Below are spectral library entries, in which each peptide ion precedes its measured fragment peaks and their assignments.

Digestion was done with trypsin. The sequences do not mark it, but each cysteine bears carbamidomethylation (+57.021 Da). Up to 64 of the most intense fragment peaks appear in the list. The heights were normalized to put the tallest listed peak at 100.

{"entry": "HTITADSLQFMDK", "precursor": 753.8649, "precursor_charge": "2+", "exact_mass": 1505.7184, "mass": [84.088, 86.104, 110.076, 120.086, 129.109, 130.094, 159.118, 166.104, 167.102, 173.101, 187.111, 187.139, 187.149, 193.112, 194.100, 195.091, 201.122, 203.127, 211.126, 215.148, 217.087, 221.107, 239.109, 239.120, 239.134, 251.126, 256.096, 262.142, 262.152, 274.109, 288.120, 290.155, 290.173, 298.157, 306.201, 308.164, 316.183, 329.184, 330.171, 334.194, 341.191, 369.180, 375.151, 387.186, 393.191, 403.185, 417.218, 434.219, 471.241, 488.240, 540.257, 621.313, 651.277, 668.310, 708.303, 708.335, 709.331, 726.335, 821.381, 821.437, 822.422, 920.480, 949.442, 1155.507], "y": [36, 30, 100, 25, 24, 16, 56, 44, 15, 19, 27, 18, 22, 18, 16, 22, 15, 16, 19, 27, 16, 24, 24, 47, 13, 15, 22, 38, 24, 18, 13, 27, 27, 28, 16, 13, 36, 16, 13, 19, 14, 21, 14, 16, 37, 13, 18, 18, 20, 15, 38, 21, 21, 17, 15, 15, 18, 31, 18, 13, 18, 14, 15, 15], "ann": ["", "", "", "", "", "", "", "", "", "", "", "", "", "", "", "", "", "", "a2+", "", "", "b2-H2O+", "b2+", "", "", "", "internal-ADS-H2O", "y2+", "", "internal-ADS", "internal-TAD", "", "", "", "", "", "internal-TIT", "internal-SLQ", "", "b3-H2O+", "", "", "internal-TADS", "internal-ADSL", "y3+", "", "", "", "", "", "y4+", "b6-H2O+", "y5-NH3+", "y5+", "", "b7-H2O+", "", "b7+", "", "b8-H2O+", "", "", "b9-H2O+", "y10+"]}
Est. probability: 0.99

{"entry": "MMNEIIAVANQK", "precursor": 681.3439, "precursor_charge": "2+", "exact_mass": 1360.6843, "mass": [86.102, 104.058, 129.110, 136.080, 142.075, 147.119, 186.096, 187.093, 187.109, 198.078, 199.188, 216.100, 226.089, 227.179, 235.093, 239.151, 243.108, 244.097, 246.095, 257.170, 258.139, 258.149, 258.160, 263.092, 275.171, 284.191, 298.213, 312.155, 314.139, 321.151, 337.150, 338.206, 354.181, 355.158, 356.196, 357.185, 358.108, 372.197, 373.223, 375.132, 375.147, 377.147, 389.214, 389.236, 395.203, 408.186, 426.197, 427.256, 443.202, 443.230, 460.253, 463.214, 478.181, 484.246, 506.178, 524.264, 548.305, 559.314, 630.341, 630.369, 743.425, 743.459, 856.518, 985.538], "y": [43, 36, 26, 23, 26, 33, 23, 76, 30, 26, 30, 41, 54, 26, 56, 25, 33, 100, 40, 39, 23, 74, 36, 33, 23, 42, 36, 20, 20, 23, 33, 20, 51, 31, 36, 80, 23, 23, 20, 33, 37, 27, 43, 23, 21, 21, 20, 20, 31, 40, 36, 26, 23, 31, 34, 21, 24, 49, 26, 46, 70, 30, 26, 20], "ann": ["", "", "", "", "", "", "", "", "", "", "", "", "", "", "a2+", "", "", "", "", "", "", "y2-NH3+", "", "b2+", "y2+", "", "internal-IIA", "", "", "", "", "", "", "", "internal-AVAN", "", "", "y3-NH3+", "", "internal-MNE", "", "", "y3+", "", "", "", "", "internal-EIIA", "", "y4-NH3+", "y4+", "", "a4+", "", "b4+", "", "", "y5+", "", "y6+", "y7+", "", "y8+", "y9+"]}
Est. probability: 0.99

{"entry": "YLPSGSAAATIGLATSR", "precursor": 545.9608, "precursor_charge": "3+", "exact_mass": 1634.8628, "mass": [86.102, 120.088, 136.081, 158.099, 167.087, 171.119, 175.124, 183.117, 187.149, 212.107, 224.108, 242.120, 242.149, 245.121, 245.138, 249.164, 249.183, 262.156, 277.161, 285.118, 287.136, 301.154, 311.139, 313.150, 329.147, 338.155, 346.166, 363.196, 363.213, 372.191, 382.159, 382.185, 399.198, 400.177, 400.197, 416.219, 417.204, 434.236, 443.224, 471.217, 471.247, 524.234, 542.255, 604.336, 604.367, 607.271, 625.290, 637.413, 643.289, 643.314, 676.341, 717.400, 717.425, 717.451, 818.427, 818.453, 818.477, 871.493, 889.479, 889.526, 960.511, 960.541, 1262.646, 1262.690], "y": [39, 9, 49, 5, 5, 7, 16, 8, 9, 6, 8, 7, 4, 5, 9, 32, 4, 5, 6, 7, 4, 5, 11, 5, 10, 5, 7, 9, 5, 6, 5, 5, 5, 5, 7, 5, 5, 28, 8, 13, 5, 6, 8, 100, 11, 8, 22, 5, 5, 5, 4, 9, 8, 5, 6, 5, 7, 5, 8, 6, 7, 5, 6, 4], "ann": ["", "", "a1+", "y1-NH3+", "", "internal-IG", "y1+", "", "", "", "internal-PSG-H2O", "internal-PSG", "internal-GLA", "y2-NH3+", "", "a2+", "", "y2+", "b2+", "", "internal-GSAA", "internal-SAAA", "", "", "internal-PSGS", "", "y3-NH3+", "y3+", "", "", "", "", "", "", "", "y4-H2O+", "y4-NH3+", "y4+", "b4-H2O+", "", "", "", "", "y6+", "", "", "", "", "", "", "b7+", "", "y7+", "", "b9+", "parent++", "y8+", "y9-H2O+", "", "y9+", "", "y10+", "", "y14+"]}
Est. probability: 0.99